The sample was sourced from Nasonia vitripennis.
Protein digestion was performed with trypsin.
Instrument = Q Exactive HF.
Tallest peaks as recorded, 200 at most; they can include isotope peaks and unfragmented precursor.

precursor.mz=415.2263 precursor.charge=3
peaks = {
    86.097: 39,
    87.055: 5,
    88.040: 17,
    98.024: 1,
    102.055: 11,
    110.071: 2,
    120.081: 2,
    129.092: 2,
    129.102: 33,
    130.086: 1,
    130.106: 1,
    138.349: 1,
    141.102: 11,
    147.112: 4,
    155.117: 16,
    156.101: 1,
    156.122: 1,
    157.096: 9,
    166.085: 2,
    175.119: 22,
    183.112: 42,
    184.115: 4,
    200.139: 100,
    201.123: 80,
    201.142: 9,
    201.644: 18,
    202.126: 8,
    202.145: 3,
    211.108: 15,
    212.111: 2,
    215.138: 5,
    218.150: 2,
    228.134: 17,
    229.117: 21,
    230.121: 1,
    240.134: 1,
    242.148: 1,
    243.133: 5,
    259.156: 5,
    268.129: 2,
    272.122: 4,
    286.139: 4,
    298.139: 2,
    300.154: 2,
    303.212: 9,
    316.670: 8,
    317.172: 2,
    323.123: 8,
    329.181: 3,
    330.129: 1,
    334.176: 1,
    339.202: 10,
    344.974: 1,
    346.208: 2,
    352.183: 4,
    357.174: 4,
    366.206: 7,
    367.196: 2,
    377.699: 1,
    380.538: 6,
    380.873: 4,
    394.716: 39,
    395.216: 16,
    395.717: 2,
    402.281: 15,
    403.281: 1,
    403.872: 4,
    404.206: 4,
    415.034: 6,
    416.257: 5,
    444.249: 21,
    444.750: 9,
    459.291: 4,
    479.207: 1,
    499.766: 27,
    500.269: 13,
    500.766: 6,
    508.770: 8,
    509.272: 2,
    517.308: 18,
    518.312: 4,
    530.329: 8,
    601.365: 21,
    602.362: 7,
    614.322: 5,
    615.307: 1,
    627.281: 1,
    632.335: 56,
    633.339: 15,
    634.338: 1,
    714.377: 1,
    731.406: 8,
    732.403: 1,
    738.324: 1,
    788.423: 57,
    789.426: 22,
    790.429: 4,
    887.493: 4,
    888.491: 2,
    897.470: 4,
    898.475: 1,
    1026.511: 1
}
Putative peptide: NIEVGVDDVKR, probability 0.99
Mods: none | Molecular formula: C52H90N16O19 | Monoisotopic mass: 1242.6568 Da | Explained intensity: 80% | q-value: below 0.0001 | Protein's organism: Nasonia vitripennis
Peak identities: 200.139 a2, 201.123 int. EV-CO, 788.423 y7, 632.335 y5, 86.097 imm. L/I, 394.716 y7(2+), 129.102 int. VG-CO, 499.766 y9-H2O(2+), 789.426 y7 13C, 175.119 y1, 229.117 int. EV, 444.249 y8(2+), 201.644 y3(2+), 517.308 y4, 88.040 imm. D, 228.134 b2, 395.216 y7(2+) 13C, 402.281 y3, 211.108 b2-NH3, 633.339 y5 13C, 500.269 y9-H2O(2+) 13C, 102.055 imm. E, 303.212 y2, 201.142 a2 13C, 157.096 int. VG, 444.750 y8(2+) 13C, 316.670 y5(2+), 508.770 y9(2+), 202.126 int. EV-CO 13C, 731.406 y6, 366.206 y6(2+), 500.766 y9-H2O(2+) 13C2, 614.322 y5-H2O, 87.055 a1, 215.138 int. IE-CO, 259.156 y4(2+), 243.133 int. IE, 272.122 int. GVD, 887.493 y8, 790.429 y7 13C2, 286.139 int. EVG, 357.174 b3, 518.312 y4 13C, 329.181 a3, 202.145 y3(2+) 13C, 268.129 int. EVG-H2O, 509.272 y9(2+) 13C, 317.172 y5(2+) 13C, 395.717 y7(2+) 13C2, 888.491 y8 13C, 212.111 b2-NH3 13C, 714.377 y6-NH3, 130.106 int. VG-CO 13C, 615.307 y5-NH3, 230.121 int. EV 13C, 634.338 y5 13C2, 330.129 int. VDD, 403.281 y3 13C, 732.403 y6 13C